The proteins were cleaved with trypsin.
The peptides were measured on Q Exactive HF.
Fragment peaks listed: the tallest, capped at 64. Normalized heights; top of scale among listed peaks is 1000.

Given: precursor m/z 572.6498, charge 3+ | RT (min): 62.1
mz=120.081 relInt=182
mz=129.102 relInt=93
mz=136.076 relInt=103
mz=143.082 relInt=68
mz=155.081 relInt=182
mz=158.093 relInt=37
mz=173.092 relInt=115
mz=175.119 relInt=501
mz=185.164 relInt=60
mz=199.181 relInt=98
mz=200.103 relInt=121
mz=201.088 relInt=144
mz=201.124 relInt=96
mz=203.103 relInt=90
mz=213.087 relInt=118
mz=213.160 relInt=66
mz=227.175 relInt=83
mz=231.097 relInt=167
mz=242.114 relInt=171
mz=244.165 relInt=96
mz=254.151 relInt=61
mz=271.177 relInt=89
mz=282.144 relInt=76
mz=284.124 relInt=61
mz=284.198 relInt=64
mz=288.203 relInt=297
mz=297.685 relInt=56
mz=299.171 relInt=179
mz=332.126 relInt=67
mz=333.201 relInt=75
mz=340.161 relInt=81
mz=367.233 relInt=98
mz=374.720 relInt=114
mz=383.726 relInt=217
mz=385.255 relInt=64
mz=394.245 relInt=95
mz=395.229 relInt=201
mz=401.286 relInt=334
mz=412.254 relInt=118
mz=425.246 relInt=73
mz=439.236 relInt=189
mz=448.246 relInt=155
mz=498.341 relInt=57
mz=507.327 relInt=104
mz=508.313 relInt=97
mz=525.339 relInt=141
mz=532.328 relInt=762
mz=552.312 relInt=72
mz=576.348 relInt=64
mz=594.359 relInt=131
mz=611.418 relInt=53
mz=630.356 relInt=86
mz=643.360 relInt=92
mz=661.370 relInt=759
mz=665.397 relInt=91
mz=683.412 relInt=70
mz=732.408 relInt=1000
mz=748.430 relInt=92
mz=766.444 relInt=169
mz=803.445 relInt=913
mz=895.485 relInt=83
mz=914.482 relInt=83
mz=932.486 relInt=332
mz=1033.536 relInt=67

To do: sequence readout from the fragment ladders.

Precursor m/z 572.6498, charge 3+, neutral mass 1714.928 Da.

y ions read from the C-terminal end; the starting point is water plus a proton (19.018):
y1 175.119: +156.101 = R
y2 288.203: +113.084 = L/I
y3 401.286: +113.083 = L/I
y4 532.328: +131.042 = M
y5 661.370: +129.042 = E
y6 732.408: +71.038 = A
y7 803.445: +71.037 = A
y8 932.486: +129.041 = E
y9 1033.536: +101.050 = T
Difference between MH+ and the last y ion: 682.40 = an open gap

b series, N-terminal residue first, counted from a proton (1.007):
b2 200.103: +199.096 = a gap that may be A + Q (this step gives no order)
b3 299.171: +99.068 = V
b4 412.254: +113.083 = L/I
b5 525.339: +113.085 = L/I
b7 683.412: +158.073 = a gap that may be A + S, or G + T (this step gives no order)

Putting the steps together: [199.096]VLL[158.073]TEAAEMLLR. This is not a full sequence. L is written for L/I.

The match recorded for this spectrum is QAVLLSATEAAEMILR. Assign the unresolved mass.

The gap of 199.096 is QA, calculated 199.096.
The gap of 158.073 is SA, calculated 158.069.
Its calculated mass is 1714.929 Da, and the precursor gives 1714.928.

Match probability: 99%
Peak labels: 175.119 -> y1+, 288.203 -> y2+, 401.286 -> y3+, 532.328 -> y4+, 661.370 -> y5+, 732.408 -> y6+, 803.445 -> y7+, 932.486 -> y8+, 1033.536 -> y9+, 200.103 -> b2+, 299.171 -> b3+, 412.254 -> b4+, 525.339 -> b5+, 683.412 -> b7+, 158.093 -> y1-NH3+, 643.360 -> y5-H2O+, 914.482 -> y8-H2O+, 282.144 -> b3-NH3+, 394.245 -> b4-H2O+, 395.229 -> b4-NH3+, 507.327 -> b5-H2O+, 508.313 -> b5-NH3+, 594.359 -> b6-H2O+, 665.397 -> b7-H2O+, 766.444 -> b8-H2O+, 895.485 -> b9-H2O+, 271.177 -> a3+, 143.082 -> internal AA, 155.081 -> internal AT-H2O, 173.092 -> internal AT, 185.164 -> internal VL-CO, 199.181 -> internal LL-CO, 201.088 -> internal EA, 201.124 -> internal LS, 203.103 -> internal TE-CO, 213.087 -> internal TE-H2O, 213.160 -> internal VL, 227.175 -> internal LL, 231.097 -> internal TE, 284.198 -> internal AVL, 332.126 -> internal AEM